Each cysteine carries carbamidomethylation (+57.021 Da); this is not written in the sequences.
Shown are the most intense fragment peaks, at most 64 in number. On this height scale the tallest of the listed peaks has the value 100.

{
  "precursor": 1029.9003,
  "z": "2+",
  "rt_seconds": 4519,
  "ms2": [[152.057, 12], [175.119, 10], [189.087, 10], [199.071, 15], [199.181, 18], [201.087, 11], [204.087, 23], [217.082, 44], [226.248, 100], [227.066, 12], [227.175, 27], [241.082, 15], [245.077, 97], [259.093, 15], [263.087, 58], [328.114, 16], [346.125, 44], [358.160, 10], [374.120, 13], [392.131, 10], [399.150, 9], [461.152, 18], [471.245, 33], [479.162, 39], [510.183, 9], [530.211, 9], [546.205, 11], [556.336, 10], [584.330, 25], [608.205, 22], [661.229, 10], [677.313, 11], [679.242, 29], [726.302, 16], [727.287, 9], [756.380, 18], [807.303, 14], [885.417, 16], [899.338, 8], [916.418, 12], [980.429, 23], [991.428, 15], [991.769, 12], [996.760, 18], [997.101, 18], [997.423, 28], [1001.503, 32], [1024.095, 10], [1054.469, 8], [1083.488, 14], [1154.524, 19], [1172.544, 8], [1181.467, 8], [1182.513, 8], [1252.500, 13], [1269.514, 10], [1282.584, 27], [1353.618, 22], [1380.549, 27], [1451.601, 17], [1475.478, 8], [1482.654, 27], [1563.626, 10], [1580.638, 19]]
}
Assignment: LLEDIGDES[Phospho]EAQAESEED (confidence 0.99)
Modifications: phosphorylation on S9
Chemical formula: C79H124N19O43P
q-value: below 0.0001
Precursor neutral mass: 2057.786 Da
Fragment matches:
internal ES-CO 189.087
internal ES-H2O 199.071
a(2) 199.181
internal EA 201.087
internal ES 217.082
b(2) 227.175
internal EE-H2O 241.082
y(2)-H2O 245.077
internal EE 259.093
y(2) 263.087
internal ESE-H2O 328.114
internal ESE 346.125
internal LED 358.160
y(3)-H2O 374.120
y(3) 392.131
y(4)-H2O 461.152
b(4) 471.245
y(4) 479.162
a(5) 556.336
b(5) 584.330
y(5) 608.205
y(6)-H2O 661.229
y(6) 679.242
b(7) 756.380
y(7) 807.303
b(8) 885.417
b(10)-H3PO4 1083.488
b(11)-H3PO4 1154.524
b(10) 1181.467
b(11) 1252.500
b(12)-H3PO4 1282.584
b(13)-H3PO4 1353.618
b(12) 1380.549
b(13) 1451.601
y(13) 1475.478
b(14)-H3PO4 1482.654
b(14)-NH3 1563.626
b(14) 1580.638

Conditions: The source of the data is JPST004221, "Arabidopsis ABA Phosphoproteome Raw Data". Sample origin: Arabidopsis thaliana. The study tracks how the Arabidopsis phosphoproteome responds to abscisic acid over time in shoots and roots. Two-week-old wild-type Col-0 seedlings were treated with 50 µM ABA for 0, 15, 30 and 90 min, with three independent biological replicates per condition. The sample: strain: Col-0; genotype: wild type; material: root; treatment: abscisic acid (ABA); dose: 50 µM; time: 0 min; extract: phosphopeptide enrichment (HAMMOC). For digestion, trypsin was used. Fragmentation was carried out by HCD, with Q Exactive as the instrument.